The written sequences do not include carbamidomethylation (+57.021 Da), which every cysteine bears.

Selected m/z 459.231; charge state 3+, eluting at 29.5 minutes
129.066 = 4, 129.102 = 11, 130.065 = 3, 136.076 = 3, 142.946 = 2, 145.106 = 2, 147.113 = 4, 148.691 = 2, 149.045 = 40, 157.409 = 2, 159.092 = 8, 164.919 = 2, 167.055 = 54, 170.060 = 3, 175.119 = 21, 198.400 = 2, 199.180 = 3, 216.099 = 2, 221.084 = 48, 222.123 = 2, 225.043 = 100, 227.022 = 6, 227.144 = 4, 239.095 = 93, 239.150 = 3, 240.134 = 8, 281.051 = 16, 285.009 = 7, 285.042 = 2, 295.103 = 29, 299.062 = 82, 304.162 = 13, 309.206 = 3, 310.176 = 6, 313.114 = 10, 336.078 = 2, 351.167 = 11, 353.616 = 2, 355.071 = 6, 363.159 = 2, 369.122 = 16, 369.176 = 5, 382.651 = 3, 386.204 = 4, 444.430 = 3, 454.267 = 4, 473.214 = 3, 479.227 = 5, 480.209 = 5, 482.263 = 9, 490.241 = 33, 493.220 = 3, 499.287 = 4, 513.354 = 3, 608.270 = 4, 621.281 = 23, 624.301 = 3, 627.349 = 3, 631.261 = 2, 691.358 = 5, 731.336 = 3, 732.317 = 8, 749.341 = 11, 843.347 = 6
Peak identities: immonium W 159.092 | y1 175.119 | b2-H2O 239.150 | b2-NH3 240.134 | y2 304.162 | b3-NH3 369.176 | b3 386.204 | y3-NH3 473.214 | b4-NH3 482.263 | y3 490.241 | b4 499.287 | y4 621.281 | b5 627.349 | y5-H2O 731.336 | y5-NH3 732.317 | y5 749.341
Best match: QKEIQQMWER
How sure: 99%
Elemental formula: C59H94N18O18S | Matched intensity: 20% | Cleavages seen: 7 of 9 | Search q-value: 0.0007 | Precursor neutral mass: 1374.671 Da | Residues whose order the peaks leave open: Q1-E3

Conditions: The protease here was trypsin. The instrument used was Orbitrap Fusion.